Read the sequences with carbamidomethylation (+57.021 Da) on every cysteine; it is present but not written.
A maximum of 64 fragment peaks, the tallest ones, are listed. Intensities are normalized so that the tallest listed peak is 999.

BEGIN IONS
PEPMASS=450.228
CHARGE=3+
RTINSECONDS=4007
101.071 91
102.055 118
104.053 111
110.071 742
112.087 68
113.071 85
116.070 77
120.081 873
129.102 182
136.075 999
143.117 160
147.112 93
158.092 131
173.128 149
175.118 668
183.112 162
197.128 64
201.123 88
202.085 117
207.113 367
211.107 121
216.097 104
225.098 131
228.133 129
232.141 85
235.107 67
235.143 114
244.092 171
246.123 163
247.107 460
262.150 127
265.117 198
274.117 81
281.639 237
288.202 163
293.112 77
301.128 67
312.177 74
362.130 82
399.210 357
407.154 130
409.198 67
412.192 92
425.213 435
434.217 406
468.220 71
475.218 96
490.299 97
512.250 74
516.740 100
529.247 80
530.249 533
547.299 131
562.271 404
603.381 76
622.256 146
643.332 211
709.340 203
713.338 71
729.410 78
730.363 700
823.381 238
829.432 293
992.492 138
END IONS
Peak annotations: y(1) (175.118) | y(2) (312.177) | y(3) (399.210) | y(4) (530.249) | y(5) (643.332) | y(6) (730.363) | y(7) (829.432) | y(8) (992.492) | b(2) (228.133) | y(1)-NH3 (158.092) | y(6)-NH3 (713.338) | b(2)-NH3 (211.107) | internal-SL-CO (173.128) | internal-SL-H2O (183.112) | internal-SL (201.123) | internal-NE-CO (216.097) | internal-SH (225.098) | internal-NE (244.092) | internal-EY-CO (265.117) | internal-EY (293.112) | internal-NEY (407.154) | immonium E (102.055) | immonium M (104.053) | immonium H (110.071) | immonium R-NH3 (112.087) | immonium Y (136.075)
Peptide call: LNEYVSLMSHR 99%
Modifications: none; Molecular formula: C58H93N17O18S; Calculated mass: 1347.6605 Da; Share of listed intensity explained: 50%; Protein's organism: Mytilus edulis; Neutral mass: 1347.662 Da

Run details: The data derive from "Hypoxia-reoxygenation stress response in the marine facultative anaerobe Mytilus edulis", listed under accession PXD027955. Sample origin: Mytilus edulis. Sample conditions: material: digestive gland mitochondria; extract: phosphoprotein enrichment; treatment: hypoxia-reoxygenation (10 min anoxia, 15 min reoxygenation). The protease here was trypsin. Mass spectrometer: Q Exactive.